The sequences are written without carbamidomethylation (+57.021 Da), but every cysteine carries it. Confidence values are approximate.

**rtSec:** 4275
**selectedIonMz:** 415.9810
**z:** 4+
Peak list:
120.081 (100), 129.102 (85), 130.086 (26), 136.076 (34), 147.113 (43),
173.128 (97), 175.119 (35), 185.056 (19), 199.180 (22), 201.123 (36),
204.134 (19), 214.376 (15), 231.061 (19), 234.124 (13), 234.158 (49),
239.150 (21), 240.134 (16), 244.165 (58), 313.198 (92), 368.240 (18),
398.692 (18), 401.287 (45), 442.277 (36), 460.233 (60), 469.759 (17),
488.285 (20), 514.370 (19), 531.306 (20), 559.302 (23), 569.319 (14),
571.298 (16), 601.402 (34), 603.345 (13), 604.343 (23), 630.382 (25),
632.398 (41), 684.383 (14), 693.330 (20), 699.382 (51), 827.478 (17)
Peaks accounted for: y1+ +K (147.113) | y2+ +P (244.165) | y4+ +PF (488.285) | y6+ +PN (699.382) | y7+ +K (827.478) | b3+ +RVG (313.198) | b4+ +M(ox) (460.233) | b5+ +V (559.302) | y1-H2O+ (129.102) | y1-NH3+ (130.086) | y8-NH3++ (469.759) | b2-NH3+ (239.150) | b2-NH3++ (120.081) | a5+ (531.306)
Top hit: RVGM(ox)VFQKPNPFPK
How sure: very strong
PTMs: oxidation on M4
Formula: C77H121N21O18S
Calculated mass: 1659.8919 Da
Intensity explained: 47%
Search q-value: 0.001
Order taken from the database: R1-G3, F6-Q7, P9-N10, P11-F12

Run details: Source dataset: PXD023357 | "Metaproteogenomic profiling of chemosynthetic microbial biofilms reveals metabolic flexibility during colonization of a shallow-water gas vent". Recorded for this sample: organism: microbial mat metagenome (Epsilon- and Gammaproteobacteria); material: filamentous microbial biofilm; setting: shallow-water marine gas vent, about 3 m depth; extract: total protein, Laemmli buffer and urea, in-gel trypsin digest; method: label-free nanoLC-MS/MS, C18, Q Exactive HF, data-dependent acquisition. The digest was prepared with trypsin.